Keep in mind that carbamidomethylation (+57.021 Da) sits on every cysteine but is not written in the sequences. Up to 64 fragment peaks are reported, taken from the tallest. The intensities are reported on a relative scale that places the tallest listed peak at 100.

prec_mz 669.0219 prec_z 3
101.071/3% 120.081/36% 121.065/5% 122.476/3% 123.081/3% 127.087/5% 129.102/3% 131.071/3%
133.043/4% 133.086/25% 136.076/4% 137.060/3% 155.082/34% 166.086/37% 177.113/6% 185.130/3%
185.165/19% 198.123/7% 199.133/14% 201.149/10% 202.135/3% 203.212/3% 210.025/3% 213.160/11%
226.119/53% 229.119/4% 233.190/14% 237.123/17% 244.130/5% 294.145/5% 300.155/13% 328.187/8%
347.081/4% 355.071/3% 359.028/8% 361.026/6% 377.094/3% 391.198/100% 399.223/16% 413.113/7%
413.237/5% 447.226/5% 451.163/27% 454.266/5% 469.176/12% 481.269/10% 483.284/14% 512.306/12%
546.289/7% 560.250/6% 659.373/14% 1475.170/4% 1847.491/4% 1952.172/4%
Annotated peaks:
mz,ion
120.081,immonium F
127.087,int(PG-CO)
133.043,immonium C(cam)
155.082,int(PG)
166.086,y1
185.130,int(AL)
185.165,a2
213.160,b2
226.119,int(PGA)
229.119,int(LD)
237.123,y2
294.145,y3
300.155,int(LDA)
328.187,b3
391.198,y4
399.223,b4
413.237,int(LDAL)
447.226,int(DALF)
454.266,int(PSVLG)
512.306,b5
659.373,b6
First choice: VLDALFPSVLGGTCAIPGAF (90%)
Molecular formula: C93H145N21O26S
Theoretical neutral mass: 2004.0390 Da
Matched intensity: 63%
Cleavages seen: 9 of 19
Precursor neutral mass: 2004.044 Da
Termini: one end was not made by the enzyme
Order taken from the database: V1-L2, P7-I16

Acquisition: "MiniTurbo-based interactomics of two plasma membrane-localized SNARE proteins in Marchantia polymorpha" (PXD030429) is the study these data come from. Species: Marchantia polymorpha. Proteolysis: trypsin. Mass spectrometer: Q Exactive. Fragmentation method: HCD.